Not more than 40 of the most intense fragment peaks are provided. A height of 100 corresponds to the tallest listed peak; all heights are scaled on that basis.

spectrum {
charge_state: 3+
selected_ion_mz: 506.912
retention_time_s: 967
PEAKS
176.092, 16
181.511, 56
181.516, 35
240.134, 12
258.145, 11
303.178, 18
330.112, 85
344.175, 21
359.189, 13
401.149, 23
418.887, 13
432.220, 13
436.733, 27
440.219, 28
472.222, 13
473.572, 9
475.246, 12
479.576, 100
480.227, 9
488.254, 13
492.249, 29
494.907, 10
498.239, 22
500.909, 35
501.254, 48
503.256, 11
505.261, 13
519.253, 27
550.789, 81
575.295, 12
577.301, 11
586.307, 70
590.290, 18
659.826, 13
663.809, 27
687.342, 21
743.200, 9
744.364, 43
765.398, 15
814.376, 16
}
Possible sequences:
* EAM[+15.9949]AVEKGPASEQR (99%)
Molecular formula: C61H103N19O24S
Matched intensity: 64%
Bond coverage: 11 of 13
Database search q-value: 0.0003
From protein: EF-hand domain-containing protein (CHLRE_16g652400v5, A0A2K3CSY2)
Location: 861-874
Taxon: Chlamydomonas reinhardtii
Peak assignments: b3-H2O 330.112, y10++ 550.789, y11++ 586.307, y9++ 501.254, y7 744.364, parent-H2O+++ 500.909, y9-H2O++ 492.249, y12+++ 440.219, b13-H2O++ 663.809, y4 519.253, y8++ 436.733, b4-H2O 401.149, y6 687.342, y6++ 344.175, y2 303.178, y5 590.290, b8-H2O 814.376, y12++ 659.826, y3 432.220, internal EK-H2O 240.134, y11-H2O++ 577.301, internal EK 258.145

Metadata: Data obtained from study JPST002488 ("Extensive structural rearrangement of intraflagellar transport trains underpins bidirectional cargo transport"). Sample species: Chlamydomonas reinhardtii. Conditions of this sample: strain: CC-4422 (dhc1b-3, mt+); genotype: dhc1b-3 temperature-sensitive dynein-2 heavy chain mutant; material: cilia; treatment: 34 °C for 10 hours, in situ DSSO cross-linking; medium: Tris-acetate-phosphate (TAP); extract: DSSO cross-linked peptides, size exclusion chromatography fraction; fraction: SEC B12. The digesting enzyme was trypsin. Instrument = Orbitrap Eclipse.